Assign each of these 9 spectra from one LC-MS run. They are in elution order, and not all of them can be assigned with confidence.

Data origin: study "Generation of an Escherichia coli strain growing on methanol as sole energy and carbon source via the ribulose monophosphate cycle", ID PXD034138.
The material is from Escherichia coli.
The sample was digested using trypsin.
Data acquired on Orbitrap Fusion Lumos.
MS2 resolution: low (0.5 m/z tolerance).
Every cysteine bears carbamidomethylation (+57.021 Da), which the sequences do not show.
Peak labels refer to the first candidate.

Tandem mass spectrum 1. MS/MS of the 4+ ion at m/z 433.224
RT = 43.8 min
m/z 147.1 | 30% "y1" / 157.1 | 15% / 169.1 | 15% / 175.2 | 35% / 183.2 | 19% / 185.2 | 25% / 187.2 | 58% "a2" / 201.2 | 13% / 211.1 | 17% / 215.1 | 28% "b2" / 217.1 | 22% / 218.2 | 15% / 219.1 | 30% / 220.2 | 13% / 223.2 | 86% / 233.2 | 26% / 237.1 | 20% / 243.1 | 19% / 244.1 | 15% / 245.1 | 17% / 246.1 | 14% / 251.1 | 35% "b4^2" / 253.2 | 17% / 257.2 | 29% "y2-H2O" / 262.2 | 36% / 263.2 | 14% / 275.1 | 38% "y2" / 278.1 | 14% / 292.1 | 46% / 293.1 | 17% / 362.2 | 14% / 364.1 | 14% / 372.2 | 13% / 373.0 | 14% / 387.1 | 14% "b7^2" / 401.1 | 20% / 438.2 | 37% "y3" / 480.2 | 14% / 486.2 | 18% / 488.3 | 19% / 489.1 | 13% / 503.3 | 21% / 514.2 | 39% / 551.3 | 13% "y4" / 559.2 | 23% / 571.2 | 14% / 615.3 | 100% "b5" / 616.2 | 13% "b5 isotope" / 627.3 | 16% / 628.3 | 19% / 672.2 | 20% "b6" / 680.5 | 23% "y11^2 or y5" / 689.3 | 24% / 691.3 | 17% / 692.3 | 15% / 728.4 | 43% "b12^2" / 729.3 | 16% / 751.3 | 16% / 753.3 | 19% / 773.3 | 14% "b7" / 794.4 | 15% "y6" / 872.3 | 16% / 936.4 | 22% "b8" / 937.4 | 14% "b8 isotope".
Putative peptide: TLREN[+0.9840]GTYNEIYKK (90%)

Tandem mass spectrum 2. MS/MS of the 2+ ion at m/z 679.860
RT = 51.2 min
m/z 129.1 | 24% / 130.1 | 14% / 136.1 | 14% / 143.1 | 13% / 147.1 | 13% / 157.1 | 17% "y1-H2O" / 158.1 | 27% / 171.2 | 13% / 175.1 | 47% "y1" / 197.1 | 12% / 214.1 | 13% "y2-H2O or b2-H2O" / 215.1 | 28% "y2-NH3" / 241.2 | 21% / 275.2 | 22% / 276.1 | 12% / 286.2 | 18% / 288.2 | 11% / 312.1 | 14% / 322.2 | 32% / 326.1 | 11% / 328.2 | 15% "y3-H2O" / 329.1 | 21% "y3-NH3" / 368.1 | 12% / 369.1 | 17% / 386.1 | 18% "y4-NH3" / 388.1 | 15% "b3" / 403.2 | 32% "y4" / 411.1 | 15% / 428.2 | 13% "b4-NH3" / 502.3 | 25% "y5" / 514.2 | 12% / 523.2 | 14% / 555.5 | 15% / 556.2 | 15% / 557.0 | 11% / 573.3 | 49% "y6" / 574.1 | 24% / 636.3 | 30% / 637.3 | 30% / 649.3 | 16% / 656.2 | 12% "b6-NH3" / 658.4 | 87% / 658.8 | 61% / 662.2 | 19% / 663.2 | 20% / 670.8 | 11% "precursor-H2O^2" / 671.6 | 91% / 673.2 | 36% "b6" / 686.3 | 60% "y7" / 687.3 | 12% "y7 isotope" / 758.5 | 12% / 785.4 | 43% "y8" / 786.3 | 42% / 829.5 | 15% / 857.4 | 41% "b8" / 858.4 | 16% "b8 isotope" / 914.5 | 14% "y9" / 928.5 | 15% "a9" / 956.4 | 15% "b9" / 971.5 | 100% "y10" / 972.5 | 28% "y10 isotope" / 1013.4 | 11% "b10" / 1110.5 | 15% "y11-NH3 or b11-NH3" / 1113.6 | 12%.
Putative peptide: [+43.0058]-STRGEVLAVGNGR (85%)

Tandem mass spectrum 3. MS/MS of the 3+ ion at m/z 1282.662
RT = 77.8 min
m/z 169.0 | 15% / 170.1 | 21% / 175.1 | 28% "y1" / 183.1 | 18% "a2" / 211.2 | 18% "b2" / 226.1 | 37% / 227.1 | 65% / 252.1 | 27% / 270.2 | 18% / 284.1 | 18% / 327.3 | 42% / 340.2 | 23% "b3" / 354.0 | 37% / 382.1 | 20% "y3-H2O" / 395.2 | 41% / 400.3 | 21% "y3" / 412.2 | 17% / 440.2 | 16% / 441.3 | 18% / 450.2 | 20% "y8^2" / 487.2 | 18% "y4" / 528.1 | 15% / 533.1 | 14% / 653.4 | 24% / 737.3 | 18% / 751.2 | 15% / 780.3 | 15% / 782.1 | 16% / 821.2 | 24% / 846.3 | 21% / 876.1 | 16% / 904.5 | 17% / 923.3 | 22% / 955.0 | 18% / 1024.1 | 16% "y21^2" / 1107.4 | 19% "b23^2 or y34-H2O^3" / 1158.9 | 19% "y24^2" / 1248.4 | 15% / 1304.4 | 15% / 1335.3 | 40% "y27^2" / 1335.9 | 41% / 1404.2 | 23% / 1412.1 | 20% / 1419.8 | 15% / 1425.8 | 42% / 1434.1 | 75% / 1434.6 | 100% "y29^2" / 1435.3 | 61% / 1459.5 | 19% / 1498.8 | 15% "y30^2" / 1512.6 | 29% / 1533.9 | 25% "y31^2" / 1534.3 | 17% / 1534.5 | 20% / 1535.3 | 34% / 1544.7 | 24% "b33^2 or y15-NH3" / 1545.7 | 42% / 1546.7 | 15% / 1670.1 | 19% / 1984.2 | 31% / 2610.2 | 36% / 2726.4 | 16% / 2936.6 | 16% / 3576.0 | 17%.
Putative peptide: LPEPATGIAQPTPQQPATGNAATAPAAPTQPAANRSPQR with an M+1 precursor (60%); LPEPATGIAQPTPQQPATGNAATAPAAPTQPAAN[+0.9840]RSPQR (10%); LPEPATGIAQPTPQQPATGNAATAPAAPTQ[+0.9840]PAANRSPQR (5%)
The 1 Da shift has two readings: isotope or deamidation.

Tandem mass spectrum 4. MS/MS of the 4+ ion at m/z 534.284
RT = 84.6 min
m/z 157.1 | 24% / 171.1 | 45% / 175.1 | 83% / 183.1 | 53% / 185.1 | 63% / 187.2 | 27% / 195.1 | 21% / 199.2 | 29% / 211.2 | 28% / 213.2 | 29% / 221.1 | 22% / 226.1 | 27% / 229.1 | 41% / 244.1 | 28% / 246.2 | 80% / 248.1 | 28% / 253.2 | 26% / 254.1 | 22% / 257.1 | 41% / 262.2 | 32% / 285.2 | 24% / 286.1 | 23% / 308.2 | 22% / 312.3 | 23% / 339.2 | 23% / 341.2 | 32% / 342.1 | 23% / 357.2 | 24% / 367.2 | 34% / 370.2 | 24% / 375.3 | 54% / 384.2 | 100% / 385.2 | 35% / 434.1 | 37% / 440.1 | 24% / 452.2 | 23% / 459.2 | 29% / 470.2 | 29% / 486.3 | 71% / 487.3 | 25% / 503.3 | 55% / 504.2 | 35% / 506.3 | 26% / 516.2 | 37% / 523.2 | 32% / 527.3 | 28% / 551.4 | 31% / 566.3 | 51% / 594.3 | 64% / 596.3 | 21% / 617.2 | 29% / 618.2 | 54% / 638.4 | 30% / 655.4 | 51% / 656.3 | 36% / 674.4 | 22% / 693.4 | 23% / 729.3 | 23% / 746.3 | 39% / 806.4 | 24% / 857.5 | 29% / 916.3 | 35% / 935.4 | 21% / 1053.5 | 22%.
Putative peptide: no confident match

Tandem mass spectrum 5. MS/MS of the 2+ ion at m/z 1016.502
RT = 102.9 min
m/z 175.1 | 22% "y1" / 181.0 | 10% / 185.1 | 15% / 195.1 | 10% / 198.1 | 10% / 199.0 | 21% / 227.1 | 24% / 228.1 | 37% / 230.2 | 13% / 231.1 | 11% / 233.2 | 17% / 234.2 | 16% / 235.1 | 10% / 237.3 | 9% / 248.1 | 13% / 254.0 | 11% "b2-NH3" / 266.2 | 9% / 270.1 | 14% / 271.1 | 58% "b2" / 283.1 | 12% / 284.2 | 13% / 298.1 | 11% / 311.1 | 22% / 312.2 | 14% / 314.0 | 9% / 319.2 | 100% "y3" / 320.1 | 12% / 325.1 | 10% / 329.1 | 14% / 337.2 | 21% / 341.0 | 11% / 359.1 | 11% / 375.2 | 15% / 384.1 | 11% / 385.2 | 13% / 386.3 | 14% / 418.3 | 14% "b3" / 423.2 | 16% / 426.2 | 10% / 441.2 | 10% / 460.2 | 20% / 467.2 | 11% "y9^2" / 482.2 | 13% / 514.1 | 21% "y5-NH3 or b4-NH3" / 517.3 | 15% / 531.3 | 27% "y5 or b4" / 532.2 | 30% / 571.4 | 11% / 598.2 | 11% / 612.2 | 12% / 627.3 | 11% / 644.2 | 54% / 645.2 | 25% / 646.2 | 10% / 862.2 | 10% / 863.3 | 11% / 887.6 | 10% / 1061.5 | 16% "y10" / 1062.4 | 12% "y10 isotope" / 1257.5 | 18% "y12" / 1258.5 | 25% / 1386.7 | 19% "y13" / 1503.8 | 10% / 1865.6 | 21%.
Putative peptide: [+43.0058]-VQFIDEPVKATTEPDGSR (80%)

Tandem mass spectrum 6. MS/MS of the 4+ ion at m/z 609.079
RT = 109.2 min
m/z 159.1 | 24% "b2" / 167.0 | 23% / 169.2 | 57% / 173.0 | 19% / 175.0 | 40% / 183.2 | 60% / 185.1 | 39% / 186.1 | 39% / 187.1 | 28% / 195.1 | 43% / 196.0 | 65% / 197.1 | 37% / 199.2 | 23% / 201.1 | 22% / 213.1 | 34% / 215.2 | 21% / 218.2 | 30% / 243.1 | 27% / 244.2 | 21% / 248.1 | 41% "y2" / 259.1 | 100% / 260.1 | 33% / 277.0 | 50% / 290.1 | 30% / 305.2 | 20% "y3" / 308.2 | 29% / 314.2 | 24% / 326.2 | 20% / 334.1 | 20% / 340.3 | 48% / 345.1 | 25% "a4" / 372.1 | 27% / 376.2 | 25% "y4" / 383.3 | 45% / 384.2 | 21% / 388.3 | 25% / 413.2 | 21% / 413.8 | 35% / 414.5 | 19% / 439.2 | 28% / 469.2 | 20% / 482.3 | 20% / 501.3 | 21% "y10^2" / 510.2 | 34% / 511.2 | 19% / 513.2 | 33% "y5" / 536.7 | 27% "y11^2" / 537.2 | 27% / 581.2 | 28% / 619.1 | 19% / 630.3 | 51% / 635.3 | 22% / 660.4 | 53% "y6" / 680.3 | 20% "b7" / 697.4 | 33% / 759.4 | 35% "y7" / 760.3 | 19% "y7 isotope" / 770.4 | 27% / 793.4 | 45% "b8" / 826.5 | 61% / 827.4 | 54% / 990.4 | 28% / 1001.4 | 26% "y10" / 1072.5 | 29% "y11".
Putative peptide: TGDVIHGLPLEEVAGGKVFHAGTK with an M+1 precursor (90%)

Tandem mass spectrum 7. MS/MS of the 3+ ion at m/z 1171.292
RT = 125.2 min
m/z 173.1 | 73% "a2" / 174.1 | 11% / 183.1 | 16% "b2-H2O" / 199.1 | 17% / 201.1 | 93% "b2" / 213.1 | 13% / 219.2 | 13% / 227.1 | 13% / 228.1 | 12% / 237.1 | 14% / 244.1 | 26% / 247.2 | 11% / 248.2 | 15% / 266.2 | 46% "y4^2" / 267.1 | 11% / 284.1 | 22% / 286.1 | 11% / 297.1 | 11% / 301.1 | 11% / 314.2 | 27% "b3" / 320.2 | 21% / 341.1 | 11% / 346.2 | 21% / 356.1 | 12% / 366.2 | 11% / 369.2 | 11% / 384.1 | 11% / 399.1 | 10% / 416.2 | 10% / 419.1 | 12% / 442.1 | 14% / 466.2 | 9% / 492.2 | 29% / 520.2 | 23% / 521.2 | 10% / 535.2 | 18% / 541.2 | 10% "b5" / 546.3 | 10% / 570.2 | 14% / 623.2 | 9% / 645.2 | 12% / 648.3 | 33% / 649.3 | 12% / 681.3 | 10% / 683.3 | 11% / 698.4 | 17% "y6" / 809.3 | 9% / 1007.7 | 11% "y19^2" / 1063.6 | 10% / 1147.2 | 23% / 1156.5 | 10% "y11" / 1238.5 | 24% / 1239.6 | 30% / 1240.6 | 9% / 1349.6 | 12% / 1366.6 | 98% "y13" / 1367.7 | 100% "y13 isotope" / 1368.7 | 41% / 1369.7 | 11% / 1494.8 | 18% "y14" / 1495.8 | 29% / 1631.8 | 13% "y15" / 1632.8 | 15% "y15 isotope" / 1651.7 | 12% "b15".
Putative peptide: TVILNEGDFVVFYPGEVHKPLCAVGAPAQVRK with an M+1 precursor (90%)

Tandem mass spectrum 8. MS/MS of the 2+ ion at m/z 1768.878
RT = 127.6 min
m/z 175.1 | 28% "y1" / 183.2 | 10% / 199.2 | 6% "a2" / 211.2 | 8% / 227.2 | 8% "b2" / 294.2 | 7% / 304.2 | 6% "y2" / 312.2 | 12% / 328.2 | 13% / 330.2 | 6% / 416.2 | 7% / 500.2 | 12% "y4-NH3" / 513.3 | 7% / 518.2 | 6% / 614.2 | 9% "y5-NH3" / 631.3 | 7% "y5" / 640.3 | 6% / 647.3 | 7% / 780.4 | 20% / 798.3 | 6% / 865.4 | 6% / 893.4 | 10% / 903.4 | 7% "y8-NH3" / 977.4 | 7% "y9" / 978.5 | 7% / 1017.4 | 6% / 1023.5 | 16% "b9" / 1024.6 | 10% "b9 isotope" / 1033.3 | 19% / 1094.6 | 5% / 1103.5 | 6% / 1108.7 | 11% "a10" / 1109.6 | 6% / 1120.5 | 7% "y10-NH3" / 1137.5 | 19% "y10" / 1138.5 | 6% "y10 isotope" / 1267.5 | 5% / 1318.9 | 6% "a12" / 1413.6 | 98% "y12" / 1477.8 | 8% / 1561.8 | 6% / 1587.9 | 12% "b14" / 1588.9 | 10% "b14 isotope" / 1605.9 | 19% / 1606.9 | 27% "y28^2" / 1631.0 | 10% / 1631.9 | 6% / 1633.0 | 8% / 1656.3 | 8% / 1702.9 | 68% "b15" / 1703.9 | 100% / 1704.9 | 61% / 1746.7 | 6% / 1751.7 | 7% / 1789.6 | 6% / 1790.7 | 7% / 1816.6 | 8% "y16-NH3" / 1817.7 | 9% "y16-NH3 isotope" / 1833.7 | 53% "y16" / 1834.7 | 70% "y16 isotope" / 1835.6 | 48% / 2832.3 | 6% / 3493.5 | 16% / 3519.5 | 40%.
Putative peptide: LIPITSQNRIPLLQN[+0.9840]GTFDFECGSTTNNVER with an M+1 precursor (90%)

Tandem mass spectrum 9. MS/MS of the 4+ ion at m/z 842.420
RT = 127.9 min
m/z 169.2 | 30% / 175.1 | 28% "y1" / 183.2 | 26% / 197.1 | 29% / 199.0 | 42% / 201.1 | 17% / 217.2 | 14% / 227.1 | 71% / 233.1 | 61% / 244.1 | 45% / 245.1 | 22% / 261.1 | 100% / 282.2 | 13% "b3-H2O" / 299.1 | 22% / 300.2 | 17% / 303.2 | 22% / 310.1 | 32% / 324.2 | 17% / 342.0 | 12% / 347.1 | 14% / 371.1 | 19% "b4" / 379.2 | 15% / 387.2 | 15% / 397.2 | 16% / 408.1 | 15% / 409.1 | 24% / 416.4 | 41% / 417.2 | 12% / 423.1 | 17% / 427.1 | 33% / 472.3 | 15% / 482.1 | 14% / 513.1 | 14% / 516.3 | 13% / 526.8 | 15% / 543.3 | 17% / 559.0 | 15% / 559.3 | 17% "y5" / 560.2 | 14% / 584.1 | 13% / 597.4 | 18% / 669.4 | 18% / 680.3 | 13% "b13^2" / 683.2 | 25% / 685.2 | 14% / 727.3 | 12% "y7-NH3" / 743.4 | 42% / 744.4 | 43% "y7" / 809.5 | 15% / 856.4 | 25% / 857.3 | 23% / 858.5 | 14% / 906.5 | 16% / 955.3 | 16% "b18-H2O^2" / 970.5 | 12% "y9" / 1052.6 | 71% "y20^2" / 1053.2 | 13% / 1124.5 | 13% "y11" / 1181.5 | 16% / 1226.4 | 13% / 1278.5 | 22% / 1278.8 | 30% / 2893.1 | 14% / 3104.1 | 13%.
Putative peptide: LGEAM[+15.9949]QAVQFGNPAERN[-17.0265]DIAMGPLINAAALER (25%); LGEAMQAVQFGNPAERN[-17.0265]DIAM[+15.9949]GPLINAAALER (5%)
Same sequence; the site is what is uncertain.